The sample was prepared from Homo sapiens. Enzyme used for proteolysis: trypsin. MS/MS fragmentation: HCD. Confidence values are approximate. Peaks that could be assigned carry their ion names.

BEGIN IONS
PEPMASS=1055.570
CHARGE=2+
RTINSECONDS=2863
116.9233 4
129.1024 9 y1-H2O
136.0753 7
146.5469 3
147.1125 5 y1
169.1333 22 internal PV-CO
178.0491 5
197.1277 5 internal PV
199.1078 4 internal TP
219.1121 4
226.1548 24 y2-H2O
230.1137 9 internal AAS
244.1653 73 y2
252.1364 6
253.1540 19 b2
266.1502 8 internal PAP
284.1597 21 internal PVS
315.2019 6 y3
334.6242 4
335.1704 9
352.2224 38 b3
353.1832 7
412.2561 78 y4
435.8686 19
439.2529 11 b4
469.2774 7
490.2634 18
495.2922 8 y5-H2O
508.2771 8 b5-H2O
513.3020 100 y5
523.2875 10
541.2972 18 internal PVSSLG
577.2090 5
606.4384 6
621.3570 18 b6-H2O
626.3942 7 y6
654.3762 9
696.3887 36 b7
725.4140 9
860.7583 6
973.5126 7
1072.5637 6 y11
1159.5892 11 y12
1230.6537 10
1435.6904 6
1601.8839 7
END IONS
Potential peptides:
1. (ac)-LPVSSLGLAASTNGSSITPAPK, 99%
Modified residues: acetylation on the N-terminus; Molecular formula: C92H156N24O32; Bond coverage: 12 of 21; Species: Homo sapiens; Measured neutral mass: 2109.125 Da; Order not shown by the fragments: L1-P2, S5-G7, L8-A10, T12-S16